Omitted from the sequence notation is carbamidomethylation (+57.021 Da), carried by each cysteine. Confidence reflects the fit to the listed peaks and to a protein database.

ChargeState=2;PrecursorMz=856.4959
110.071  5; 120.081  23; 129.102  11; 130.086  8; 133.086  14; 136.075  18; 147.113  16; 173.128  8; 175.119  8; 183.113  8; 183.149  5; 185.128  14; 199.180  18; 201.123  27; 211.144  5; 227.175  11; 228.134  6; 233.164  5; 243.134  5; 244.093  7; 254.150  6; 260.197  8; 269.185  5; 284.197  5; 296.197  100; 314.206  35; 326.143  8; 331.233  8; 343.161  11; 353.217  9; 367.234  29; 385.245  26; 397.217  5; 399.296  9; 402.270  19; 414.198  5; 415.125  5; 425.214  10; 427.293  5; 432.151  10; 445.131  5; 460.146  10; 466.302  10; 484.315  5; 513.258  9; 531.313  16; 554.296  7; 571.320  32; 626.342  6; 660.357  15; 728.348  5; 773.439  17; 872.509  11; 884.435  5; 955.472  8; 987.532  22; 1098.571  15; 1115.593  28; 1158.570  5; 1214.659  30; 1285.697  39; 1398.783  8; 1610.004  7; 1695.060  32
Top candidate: LSLIAVQDVLEEAALK (0.99)
Chemical formula: C77H134N18O25 | Monoisotopic mass: 1710.9768 Da | Error: +0.3 ppm | Explained intensity: 64% | Backbone bonds with an ion: 14 of 15 | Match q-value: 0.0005 | Measured neutral mass: 1710.977 Da
Peak identities: 296.20 [b3-H2O], 1285.70 [y12], 314.21 [b3], 1214.66 [y11], 1115.59 [y10], 201.12 [b2], 385.25 [y4-NH3], 987.53 [y9], 402.27 [y4], 199.18 [internal-LI-CO], 773.44 [y7], 147.11 [y1], 531.31 [y5], 660.36 [y6], 1098.57 [y10-NH3], 185.13 [internal-IA], 227.18 [internal-LI], 343.16 [internal-VQD], 872.51 [y8], 129.10 [y1-H2O], 399.30 [a4], 331.23 [y3], 130.09 [y1-NH3], 173.13 [a2], 260.20 [y2], 1398.78 [y13], 183.11 [b2-H2O], 244.09 [internal-QD], 228.13 [internal-VQ], 243.13 [internal-LE], 414.20 [internal-AVQD], 284.20 [internal-IAV], 427.29 [b4]

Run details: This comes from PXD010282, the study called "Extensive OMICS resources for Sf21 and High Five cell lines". Organisms in this study: Spodoptera frugiperda and Trichoplusia ni. Sample details: strain: Sf21; material: cells; extract: tryptic peptides, high pH reversed-phase prefractionated; method: MaxQuant Andromeda peak list, HCD FTMS. Digested with trypsin. Charge deconvolution was applied to those fragments whose charge was readable.